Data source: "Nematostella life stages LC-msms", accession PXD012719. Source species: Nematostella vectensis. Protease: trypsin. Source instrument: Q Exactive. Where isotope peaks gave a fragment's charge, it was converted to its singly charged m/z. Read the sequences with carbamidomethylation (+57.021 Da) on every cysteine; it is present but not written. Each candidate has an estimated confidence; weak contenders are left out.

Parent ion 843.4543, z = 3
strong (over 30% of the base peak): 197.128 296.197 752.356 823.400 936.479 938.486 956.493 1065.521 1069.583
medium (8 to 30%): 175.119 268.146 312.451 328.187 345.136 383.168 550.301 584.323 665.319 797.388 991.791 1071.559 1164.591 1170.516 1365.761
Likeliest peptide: QIIEELTELPVVVELASDFLDR
Confidence in the match: probable
Molecular formula: C114H186N26O38
Calculated mass: 2527.3421 Da
Precursor mass error: -0.4 ppm
Intensity explained: 84%
Backbone bonds with an ion: 10 of 21
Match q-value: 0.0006
Precursor neutral mass: 2527.341 Da
Order taken from the database: Q1-E8, P10-V12, F19-D21
Fragment annotation: y1 175.119; internal PV 197.128; internal PVV 296.197; internal VVE 328.187; y4 550.301; y5 665.319; y6 752.356; y7 823.400; y8 936.479; b8-H2O 938.486; b8 956.493; y9 1065.521; b9 1069.583; y10 1164.591